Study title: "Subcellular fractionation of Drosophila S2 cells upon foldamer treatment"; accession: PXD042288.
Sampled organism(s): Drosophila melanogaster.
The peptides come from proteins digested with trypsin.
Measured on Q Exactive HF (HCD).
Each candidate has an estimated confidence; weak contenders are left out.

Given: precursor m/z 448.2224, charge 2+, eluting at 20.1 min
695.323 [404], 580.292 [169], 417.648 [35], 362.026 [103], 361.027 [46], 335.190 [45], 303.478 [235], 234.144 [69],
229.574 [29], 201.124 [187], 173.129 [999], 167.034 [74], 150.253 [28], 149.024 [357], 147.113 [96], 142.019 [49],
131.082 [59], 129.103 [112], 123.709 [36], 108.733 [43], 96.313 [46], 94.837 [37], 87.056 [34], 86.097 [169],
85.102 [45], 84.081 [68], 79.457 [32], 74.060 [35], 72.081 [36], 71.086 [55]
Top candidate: SLDGSTTSK [confident]
PTMs: none
Elemental formula: C35H62N10O17
Calculated monoisotopic mass: 894.4294 Da
Explained intensity: 63%
Bonds covered: 5 of 8
Species: Drosophila melanogaster
Measured neutral mass: 894.430 Da
Order not fixed by the main ion series: S1-L2, G4-T6
Annotation: 74.06 imm(T), 84.08 imm(K-NH3), 86.10 imm(L/I), 129.10 y1-H2O, 147.11 y1, 173.13 a2, 201.12 b2, 234.14 y2, 335.19 y3, 580.29 y6, 695.32 y7